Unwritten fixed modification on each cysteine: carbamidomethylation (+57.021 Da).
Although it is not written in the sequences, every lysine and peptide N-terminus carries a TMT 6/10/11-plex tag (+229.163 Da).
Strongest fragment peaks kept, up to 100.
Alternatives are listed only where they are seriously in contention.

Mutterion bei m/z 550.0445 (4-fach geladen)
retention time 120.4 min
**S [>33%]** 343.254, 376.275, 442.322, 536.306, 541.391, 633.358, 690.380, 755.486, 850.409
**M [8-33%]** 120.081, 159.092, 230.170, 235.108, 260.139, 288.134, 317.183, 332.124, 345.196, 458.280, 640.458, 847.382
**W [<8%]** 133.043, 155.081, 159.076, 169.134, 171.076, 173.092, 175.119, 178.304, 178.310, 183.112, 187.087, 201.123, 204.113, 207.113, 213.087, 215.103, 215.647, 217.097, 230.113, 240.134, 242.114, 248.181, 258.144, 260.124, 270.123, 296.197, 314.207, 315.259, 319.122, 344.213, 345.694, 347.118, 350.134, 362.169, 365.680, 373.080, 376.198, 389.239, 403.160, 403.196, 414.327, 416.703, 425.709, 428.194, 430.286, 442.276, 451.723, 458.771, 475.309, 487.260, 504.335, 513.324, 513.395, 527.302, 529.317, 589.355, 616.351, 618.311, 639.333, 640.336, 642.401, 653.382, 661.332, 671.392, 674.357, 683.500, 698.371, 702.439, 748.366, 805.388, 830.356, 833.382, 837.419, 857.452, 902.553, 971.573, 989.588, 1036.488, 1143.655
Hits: {"LVVVDFSATWCGPCK": "99%"}
Chemical formula: C94[13C]8H159N21[15N]2O26S2
Monoisotopic mass: 2196.1477 Da
Intensity explained: 79%
Bond coverage: 13 of 14
Source protein: Thioredoxin (Txn, P10639)
Protein positions: 22-36
Precursor neutral mass: 2196.149 Da
Order not shown by the fragments: A8-T9
Ion assignments: 120.08 is Imm-F | 133.04 is Imm-C(cam) | 155.08 is int GP | 159.08 is int SA | 159.09 is Imm-W | 173.09 is int AT | 207.11 is int FS-CO | 215.10 is int VD | 217.10 is int FS-H2O | 230.17 is intact tag | 235.11 is int FS | 242.11 is int SAT-H2O | 260.12 is int SAT | 260.14 is int TW-CO | 270.12 is int TW-H2O | 288.13 is int TW | 315.26 is a1 | 317.18 is y3++ | 319.12 is int WC-CO | 332.12 is int DFS-H2O | 343.25 is b1 | 345.69 is y4++ | 347.12 is int WC | 350.13 is int DFS | 362.17 is int VDF | 376.28 is y1 | 414.33 is a2 | 425.71 is y5++ | 442.32 is b2 | 513.40 is a3 | 536.31 is y2 | 541.39 is b3 | 633.36 is y3 | 640.46 is b4 | 690.38 is y4 | 755.49 is b5 | 833.38 is y5-NH3 | 850.41 is y5 | 902.55 is b6 | 971.57 is b7-H2O | 989.59 is b7 | 1036.49 is y6 | 1143.66 is b9-H2O

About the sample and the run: The sample analysed here came from Mus musculus. Sample conditions: material: jejunal tissue. Digestion: trypsin. The mass spectrometer used was Orbitrap Fusion Lumos, with HCD as the fragmentation method.